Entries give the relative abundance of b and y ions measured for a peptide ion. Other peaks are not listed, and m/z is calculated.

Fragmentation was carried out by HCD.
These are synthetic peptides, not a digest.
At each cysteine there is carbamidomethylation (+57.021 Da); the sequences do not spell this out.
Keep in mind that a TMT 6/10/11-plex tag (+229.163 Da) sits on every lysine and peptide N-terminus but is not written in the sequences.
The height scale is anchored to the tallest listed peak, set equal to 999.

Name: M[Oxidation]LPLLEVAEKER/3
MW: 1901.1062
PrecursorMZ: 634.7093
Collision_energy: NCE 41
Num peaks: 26
175.119 509 y1
304.162 50 y2
331.213 170 y3(2+)
377.206 220 b1
395.735 30 y4(2+)
431.253 80 y5(2+)
480.787 450 y6(2+)
490.290 270 b2
545.309 60 y7(2+)
587.342 10 b3
601.851 120 y8(2+)
658.393 70 y9(2+)
661.419 110 y3
700.427 180 b4
706.919 999 y10(2+)
763.461 230 y11(2+)
790.462 100 y4
813.511 50 b5
861.499 300 y5
942.553 60 b6
960.568 240 y6
1089.610 290 y7
1202.694 190 y8
1241.701 20 b9
1315.778 80 y9
1412.831 210 y10

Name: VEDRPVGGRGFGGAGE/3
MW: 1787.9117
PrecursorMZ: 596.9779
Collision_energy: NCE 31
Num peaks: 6
205.082 250 y2
365.208 999 b4(2+)
458.281 250 b2
573.308 250 b3
608.813 500 y13(2+)
666.326 250 y14(2+)

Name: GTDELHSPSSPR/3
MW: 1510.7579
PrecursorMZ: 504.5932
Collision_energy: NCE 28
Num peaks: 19
175.119 10 y1
272.148 40 y5(2+)
272.172 10 y2
315.664 20 y6(2+)
384.193 260 y7(2+)
440.735 130 y8(2+)
441.730 559 b6(2+)
446.236 30 y4
485.246 589 b7(2+)
503.266 200 b3
505.257 999 y9(2+)
543.289 899 y5
613.294 20 y11(2+)
620.804 10 b10(2+)
630.321 669 y6
632.309 430 b4
745.393 579 b5
767.379 90 y7
882.452 10 b6

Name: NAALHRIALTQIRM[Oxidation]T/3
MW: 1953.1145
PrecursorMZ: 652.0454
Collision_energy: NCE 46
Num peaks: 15
120.066 130 y1
212.105 120 y3(2+)
344.213 290 b1
368.719 70 b5(2+)
415.250 519 b2
446.769 200 b6(2+)
486.287 999 b3
503.311 70 b7(2+)
538.830 200 b8(2+)
595.372 130 b9(2+)
599.371 609 b4
645.896 80 b10(2+)
709.925 190 b11(2+)
736.430 140 b5
766.467 80 b12(2+)

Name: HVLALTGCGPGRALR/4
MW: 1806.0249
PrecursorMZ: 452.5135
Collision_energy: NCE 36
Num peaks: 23
175.119 330 y1
184.118 60 b1(2+)
233.652 80 b2(2+)
288.203 40 y2
290.194 140 b3(2+)
325.713 90 b4(2+)
335.211 40 y6(2+)
359.240 50 y3
363.722 90 y7(2+)
367.229 999 b1
443.737 50 y8(2+)
466.298 789 b2
472.248 330 y9(2+)
515.341 20 y4
522.772 679 y10(2+)
579.382 120 b3
614.833 519 y12(2+)
650.419 260 b4
669.415 10 y6
671.375 110 y13(2+)
726.437 20 y7
943.489 20 y9
1044.537 10 y10

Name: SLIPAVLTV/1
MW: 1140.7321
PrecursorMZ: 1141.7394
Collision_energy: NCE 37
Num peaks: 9
219.134 20 y2
317.202 390 b1
430.286 999 b2
543.370 619 b3
599.376 10 y6
640.423 30 b4
711.460 150 b5
810.529 60 b6
923.613 20 b7

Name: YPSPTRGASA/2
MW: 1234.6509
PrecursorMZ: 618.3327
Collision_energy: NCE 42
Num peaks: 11
177.087 130 y2
393.234 649 b1
461.247 50 y5
466.264 130 b6(2+)
490.286 30 b2
573.809 60 b9(2+)
577.318 410 b3
659.347 160 y7
746.379 110 y8
775.419 70 b5
843.432 999 y9

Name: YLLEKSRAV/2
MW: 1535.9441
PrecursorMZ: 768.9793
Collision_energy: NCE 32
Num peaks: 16
345.224 70 y3
393.234 789 b1
395.261 190 y5(2+)
432.257 120 y4
506.318 589 b2
516.324 80 y7(2+)
572.866 150 y8(2+)
619.402 220 b3
674.921 999 b7(2+)
710.440 300 b8(2+)
748.444 679 b4
789.514 579 y5
918.557 260 y6
1031.641 450 y7
1144.725 599 y8
1192.734 70 b6

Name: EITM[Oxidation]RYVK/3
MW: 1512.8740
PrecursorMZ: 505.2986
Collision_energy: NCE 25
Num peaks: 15
238.176 70 y2(2+)
319.707 60 y3(2+)
359.213 250 b1
376.276 999 y1
397.758 140 y4(2+)
438.744 969 b5(2+)
472.297 270 b2
475.344 589 y2
520.276 120 b6(2+)
521.799 80 y6(2+)
569.810 230 b7(2+)
573.345 230 b3
578.341 350 y7(2+)
638.407 739 y3
720.380 80 b4